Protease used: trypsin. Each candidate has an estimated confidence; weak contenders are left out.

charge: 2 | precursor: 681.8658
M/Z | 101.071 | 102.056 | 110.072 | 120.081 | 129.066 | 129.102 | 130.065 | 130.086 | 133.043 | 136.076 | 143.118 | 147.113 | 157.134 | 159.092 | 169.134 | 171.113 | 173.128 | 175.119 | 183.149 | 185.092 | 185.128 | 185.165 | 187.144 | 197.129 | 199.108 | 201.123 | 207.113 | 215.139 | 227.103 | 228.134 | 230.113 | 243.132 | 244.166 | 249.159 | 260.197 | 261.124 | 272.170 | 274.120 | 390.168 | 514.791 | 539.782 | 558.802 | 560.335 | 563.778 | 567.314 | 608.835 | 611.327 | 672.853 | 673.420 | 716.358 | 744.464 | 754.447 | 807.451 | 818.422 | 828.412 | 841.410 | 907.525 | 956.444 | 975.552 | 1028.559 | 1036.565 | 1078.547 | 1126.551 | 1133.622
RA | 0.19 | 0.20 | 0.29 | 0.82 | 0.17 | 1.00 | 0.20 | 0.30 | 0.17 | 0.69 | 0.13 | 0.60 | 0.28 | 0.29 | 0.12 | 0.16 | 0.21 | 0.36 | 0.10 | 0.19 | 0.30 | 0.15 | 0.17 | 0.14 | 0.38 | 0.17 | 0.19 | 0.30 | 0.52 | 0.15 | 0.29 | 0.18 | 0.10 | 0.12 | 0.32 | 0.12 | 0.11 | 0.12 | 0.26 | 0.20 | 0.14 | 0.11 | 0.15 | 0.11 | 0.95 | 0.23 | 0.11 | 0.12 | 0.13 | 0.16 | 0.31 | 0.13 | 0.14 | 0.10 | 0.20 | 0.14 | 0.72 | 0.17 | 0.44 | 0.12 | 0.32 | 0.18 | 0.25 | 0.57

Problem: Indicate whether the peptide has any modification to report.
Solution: No, there is none to report.

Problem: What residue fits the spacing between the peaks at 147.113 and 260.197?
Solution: It works out to 113.084, which fits leucine or isoleucine (L/I) (residue mass 113.084).

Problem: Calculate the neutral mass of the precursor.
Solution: The calculation (m/z − 1.00728) × 2 returns 1361.717 Da.

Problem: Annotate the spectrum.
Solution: a_2 at 101.07, immonium E at 102.06, b_2 at 129.07, y_1-H2O at 129.10, y_1-NH3 at 130.09, immonium Y at 136.08, y_1 at 147.11, b_3 at 230.11, y_2 at 260.20, internal PEY at 390.17, y_10-NH3²⁺ at 558.80, y_5 at 560.34, y_10²⁺ at 567.31, y_11-H2O²⁺ at 608.84, y_6 at 673.42, y_7 at 744.46, y_8 at 907.53, y_9 at 1036.57, y_10 at 1133.62

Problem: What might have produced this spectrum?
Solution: GATPEYALNSVLK, 99%